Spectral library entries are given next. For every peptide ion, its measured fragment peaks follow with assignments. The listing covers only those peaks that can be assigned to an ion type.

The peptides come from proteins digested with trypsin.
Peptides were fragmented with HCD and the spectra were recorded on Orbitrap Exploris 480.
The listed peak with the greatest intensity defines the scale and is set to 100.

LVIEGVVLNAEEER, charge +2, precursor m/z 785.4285
175.119 30 y1
185.165 76 a2
213.160 91 b2
243.134 35 internal-IE
300.157 21 internal-IEG
304.162 14 y2
326.245 14 b3
385.208 20 internal-EGVV
399.223 22 internal-VIEG
633.282 12 y5
747.327 47 y6
860.411 75 y7
959.479 100 y8
1058.552 24 y9
1115.569 98 y10
1244.612 79 y11
1357.699 50 y12
Confidence in the match: high

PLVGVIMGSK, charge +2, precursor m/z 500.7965
129.102 14 y1-H2O
130.086 7 y1-NH3
147.113 10 y1
183.149 100 a2
211.144 59 b2
256.166 9 internal-VGV
270.183 7 internal-LVG
291.167 19 y3
401.225 7 internal-GVIM
422.207 32 y4
535.289 14 y5
691.383 37 y7
790.450 66 y8
903.536 22 y9
Confidence in the match: high

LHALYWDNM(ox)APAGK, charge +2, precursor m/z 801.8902
129.102 6 y1-H2O
147.113 4 y1
186.125 5 y2-H2O
204.134 17 y2
209.103 13 internal-HA
223.155 21 a2
251.150 100 b2
275.171 6 y3
304.177 7 b3-H2O
322.187 83 b3
354.214 5 y4-H2O
372.224 56 y4
407.277 5 a4
435.271 19 b4
443.262 12 y5
485.250 6 internal-HALY
570.340 5 a5
598.333 11 b5
640.340 6 y7-CH4SO
704.341 11 y7
713.350 7 y13-CH4SO^2
745.349 12 y13^2
755.367 7 y8-CH4SO
819.366 10 y8
899.442 4 b7
941.449 13 y9-CH4SO
1005.444 20 y9
1104.506 16 y10-CH4SO
1168.512 24 y10
1217.597 12 y11-CH4SO
1231.561 5 b10
1281.591 14 y11
1288.635 24 y12-CH4SO
1352.629 26 y12
Confidence in the match: high

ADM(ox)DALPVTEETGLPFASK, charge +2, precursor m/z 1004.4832
234.145 6 y2
263.070 19 internal-DM(ox)
305.182 8 y3
316.166 5 internal-PFA
334.107 23 b3
378.097 11 internal-DM(ox)D
431.122 10 b4-H2O
449.133 29 b4
456.172 12 b5-CH4SO
492.175 12 a5
502.158 9 b5-H2O
520.170 42 b5
549.303 65 y5
556.261 6 internal-PVTEE
569.254 16 b6-CH4SO
605.261 10 a6
633.254 15 b6
662.387 5 y6
719.409 11 y7
820.457 10 y8
949.499 7 y9
1078.539 5 y10
1179.588 16 y11
1357.702 6 y13-H2O
1375.711 100 y13
1488.794 8 y14
Confidence in the match: high